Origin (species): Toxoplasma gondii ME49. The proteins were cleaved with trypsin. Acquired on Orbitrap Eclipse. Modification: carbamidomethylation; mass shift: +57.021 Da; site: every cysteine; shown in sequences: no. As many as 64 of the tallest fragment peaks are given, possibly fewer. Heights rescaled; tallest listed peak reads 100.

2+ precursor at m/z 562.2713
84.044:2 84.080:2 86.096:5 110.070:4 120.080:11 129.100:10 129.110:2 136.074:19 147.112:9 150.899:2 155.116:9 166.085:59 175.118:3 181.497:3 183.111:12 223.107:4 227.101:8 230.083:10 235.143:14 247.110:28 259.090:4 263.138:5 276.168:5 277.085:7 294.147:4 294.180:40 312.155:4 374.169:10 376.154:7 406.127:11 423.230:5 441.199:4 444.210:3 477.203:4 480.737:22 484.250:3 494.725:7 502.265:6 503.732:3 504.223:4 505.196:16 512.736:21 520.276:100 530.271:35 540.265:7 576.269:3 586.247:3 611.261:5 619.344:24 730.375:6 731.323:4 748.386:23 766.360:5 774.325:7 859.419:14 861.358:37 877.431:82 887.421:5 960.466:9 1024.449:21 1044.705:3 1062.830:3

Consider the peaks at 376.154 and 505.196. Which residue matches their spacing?
The residue mass of glutamate (E) is 129.043, which matches the gap of 129.042.

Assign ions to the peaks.
y1 = 147.112; y2 = 294.180; y3 = 423.230; y4 = 520.276; y5 = 619.344; y6 = 748.386; y7 = 877.431; y8^2 = 512.736; b2 = 247.110; b3 = 376.154; b4 = 505.196; y1-18 = 129.100; y2-18 = 276.168; y4-18 = 502.265; y6-18 = 730.375; y7-18 = 859.419; y8-64 = 960.466; y8-64^2 = 480.737; y8-18^2 = 503.732; y8-17^2 = 504.223; b2-64 = 183.111; b3-64 = 312.155; b4-64 = 441.199; b5-64 = 540.265; b5-18 = 586.247; b7-64 = 766.360; a4 = 477.203; parent-64^2 = 530.271; int. PE = 227.101; int. EE = 259.090; int. M(ox)E = 277.085; int. PEF = 374.169; int. M(ox)EE = 406.127; imm. E-18 = 84.044; imm. K-17 = 84.080; imm. F = 120.080

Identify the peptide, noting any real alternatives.
VM(ox)EEVPEFK (secure, 99%)

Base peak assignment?
The ion y4 gives the peak at m/z 520.276; it corresponds to the last 4 residues (PEFK), charge 1+.

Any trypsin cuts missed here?
No, none.

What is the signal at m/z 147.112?
Peak m/z 147.112 -> y1: the last residue (K), charge 1+.

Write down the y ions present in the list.
y1, y2, y3, y4, y5, y6, y7 and y8.